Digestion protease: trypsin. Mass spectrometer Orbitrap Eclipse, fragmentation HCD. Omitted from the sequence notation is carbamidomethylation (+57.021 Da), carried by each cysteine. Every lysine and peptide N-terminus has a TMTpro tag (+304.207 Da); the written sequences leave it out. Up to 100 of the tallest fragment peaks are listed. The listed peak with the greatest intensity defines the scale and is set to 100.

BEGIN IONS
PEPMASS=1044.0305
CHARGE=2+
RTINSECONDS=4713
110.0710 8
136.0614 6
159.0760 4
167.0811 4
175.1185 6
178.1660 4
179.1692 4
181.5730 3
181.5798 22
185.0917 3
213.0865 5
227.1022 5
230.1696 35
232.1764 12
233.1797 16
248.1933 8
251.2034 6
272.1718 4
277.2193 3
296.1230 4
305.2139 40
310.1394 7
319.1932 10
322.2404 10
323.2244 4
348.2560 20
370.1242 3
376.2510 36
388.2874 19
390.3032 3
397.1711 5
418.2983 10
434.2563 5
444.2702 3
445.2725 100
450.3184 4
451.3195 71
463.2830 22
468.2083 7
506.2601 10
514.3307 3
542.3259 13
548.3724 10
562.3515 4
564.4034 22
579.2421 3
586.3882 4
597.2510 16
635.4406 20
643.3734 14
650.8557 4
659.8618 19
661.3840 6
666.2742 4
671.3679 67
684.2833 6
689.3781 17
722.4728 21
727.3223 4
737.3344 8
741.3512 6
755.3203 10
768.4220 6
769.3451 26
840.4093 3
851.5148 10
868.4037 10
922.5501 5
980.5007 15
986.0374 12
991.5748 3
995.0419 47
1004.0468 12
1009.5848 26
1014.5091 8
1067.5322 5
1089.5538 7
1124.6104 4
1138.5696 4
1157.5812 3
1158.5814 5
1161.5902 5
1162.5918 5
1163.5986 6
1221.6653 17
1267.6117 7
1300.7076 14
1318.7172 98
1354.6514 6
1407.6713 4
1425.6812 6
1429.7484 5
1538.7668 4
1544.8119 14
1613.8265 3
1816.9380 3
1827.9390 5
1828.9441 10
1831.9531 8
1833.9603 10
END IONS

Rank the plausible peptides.
1) AS[Phospho]PEPPDSAESALK (99%)

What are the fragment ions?
451.3195 y1 +K; 564.4034 y2 +L; 635.4406 y3 +A; 722.4728 y4 +S; 851.5148 y5 +E; 922.5501 y6 +A; 1009.5848 y7 +S; 1124.6104 y8 +D; 1221.6653 y9 +P; 1318.7172 y10 +P; 659.8618 y10++; 1544.8119 y12 +PE; 376.2510 b1 +A; 769.3451 b4 +S[Phospho]PE; 991.5748 y7-H2O; 1300.7076 y10-H2O; 650.8557 y10-H2O++; 1429.7484 y11-H2O; 1613.8265 y13-H3PO4; 445.2725 b2-H3PO4; 542.3259 b3-H3PO4; 671.3679 b4-H3PO4; 768.4220 b5-H3PO4; 980.5007 b7-H3PO4; 1067.5322 b8-H3PO4; 1138.5696 b9-H3PO4; 1267.6117 b10-H3PO4; 1354.6514 b11-H3PO4; 1425.6812 b12-H3PO4; 1538.7668 b13-H3PO4; 348.2560 a1; 741.3512 a4; 995.0419 p-H3PO4++; 159.0760 internal-SA; 185.0917 internal-PD-CO; 213.0865 internal-PD; 227.1022 internal-PE; 310.1394 internal-PPD; 397.1711 internal-PPDS; 468.2083 internal-PPDSA; 597.2510 internal-PPDSAE; 305.2139 tag ion

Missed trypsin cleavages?
There are none.

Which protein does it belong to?
Probable E3 ubiquitin-protein ligase IRF2BPL (Irf2bpl, Q8K3X4), residues 525 to 538.

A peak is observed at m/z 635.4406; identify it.
m/z 635.4406 is y3: the last 3 residues (ALK), charge 1+.